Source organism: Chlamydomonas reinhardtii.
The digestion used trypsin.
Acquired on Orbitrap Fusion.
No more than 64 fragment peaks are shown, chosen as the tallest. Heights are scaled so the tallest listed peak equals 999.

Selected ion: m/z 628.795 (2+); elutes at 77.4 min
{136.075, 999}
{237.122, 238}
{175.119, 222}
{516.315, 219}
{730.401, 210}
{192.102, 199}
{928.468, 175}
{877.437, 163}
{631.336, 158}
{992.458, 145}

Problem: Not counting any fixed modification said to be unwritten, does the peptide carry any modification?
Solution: Yes, it is modified: oxidation on M4.

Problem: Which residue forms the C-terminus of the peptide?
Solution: It is arginine (R).

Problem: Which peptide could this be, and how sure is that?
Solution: YTDM(ox)VDDLIR
Match confidence: near certain, 99%

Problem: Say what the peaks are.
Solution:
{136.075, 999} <imm. Y>
{237.122, 238} <a2>
{175.119, 222} <y1>
{516.315, 219} <y4>
{730.401, 210} <y6>
{192.102, 199} <unassigned>
{928.468, 175} <y8-CH4SO>
{877.437, 163} <y7>
{631.336, 158} <y5>
{992.458, 145} <y8>